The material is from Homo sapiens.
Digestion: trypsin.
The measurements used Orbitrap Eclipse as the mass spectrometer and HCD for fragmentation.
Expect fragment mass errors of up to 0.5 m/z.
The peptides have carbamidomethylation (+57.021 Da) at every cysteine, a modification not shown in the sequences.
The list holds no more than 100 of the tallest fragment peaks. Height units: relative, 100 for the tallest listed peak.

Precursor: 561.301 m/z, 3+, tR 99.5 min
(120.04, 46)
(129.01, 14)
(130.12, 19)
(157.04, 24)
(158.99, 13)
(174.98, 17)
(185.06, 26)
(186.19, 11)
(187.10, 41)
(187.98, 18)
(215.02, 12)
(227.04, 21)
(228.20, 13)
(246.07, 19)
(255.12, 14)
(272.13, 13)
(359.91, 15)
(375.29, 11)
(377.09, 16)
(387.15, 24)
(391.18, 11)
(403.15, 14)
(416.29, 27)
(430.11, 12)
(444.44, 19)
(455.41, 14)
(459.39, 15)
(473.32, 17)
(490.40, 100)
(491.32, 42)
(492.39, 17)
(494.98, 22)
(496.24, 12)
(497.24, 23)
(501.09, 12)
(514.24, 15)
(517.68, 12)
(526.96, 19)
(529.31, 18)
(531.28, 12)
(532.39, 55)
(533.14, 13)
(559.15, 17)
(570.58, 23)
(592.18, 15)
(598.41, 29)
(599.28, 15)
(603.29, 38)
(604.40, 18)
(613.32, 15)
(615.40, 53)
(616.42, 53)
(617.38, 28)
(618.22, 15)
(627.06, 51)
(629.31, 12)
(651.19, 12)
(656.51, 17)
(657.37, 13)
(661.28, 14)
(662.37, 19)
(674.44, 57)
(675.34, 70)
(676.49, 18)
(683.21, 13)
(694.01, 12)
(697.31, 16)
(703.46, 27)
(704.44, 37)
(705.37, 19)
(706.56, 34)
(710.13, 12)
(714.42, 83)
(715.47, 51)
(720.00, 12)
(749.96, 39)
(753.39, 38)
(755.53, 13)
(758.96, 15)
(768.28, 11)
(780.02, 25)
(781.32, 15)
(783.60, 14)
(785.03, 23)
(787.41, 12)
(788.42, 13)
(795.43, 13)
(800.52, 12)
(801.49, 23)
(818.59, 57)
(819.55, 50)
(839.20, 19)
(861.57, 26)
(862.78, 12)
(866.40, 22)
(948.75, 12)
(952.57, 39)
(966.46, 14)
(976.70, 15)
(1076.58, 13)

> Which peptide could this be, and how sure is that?
SPSSALSSVLHSIPSGR, confident

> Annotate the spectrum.
y1 174.98
y4 416.29
y5 529.31
y7 753.39
y8 866.40
y10²⁺ 526.96
y11²⁺ 570.58
y12²⁺ 627.06
y13²⁺ 662.37
y16³⁺ 532.39
b2 185.06
b3 272.13
b5 430.11
y6-H2O 598.41

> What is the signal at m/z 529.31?
The peak at m/z 529.31 belongs to y5, i.e. the last 5 residues (IPSGR), charge 1+.

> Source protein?
FYVE, RhoGEF and PH domain-containing protein 6 (FGD6, Q6ZV73), residues 1299 to 1315.

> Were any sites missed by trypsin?
None.

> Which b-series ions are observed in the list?
b2, b3 and b5.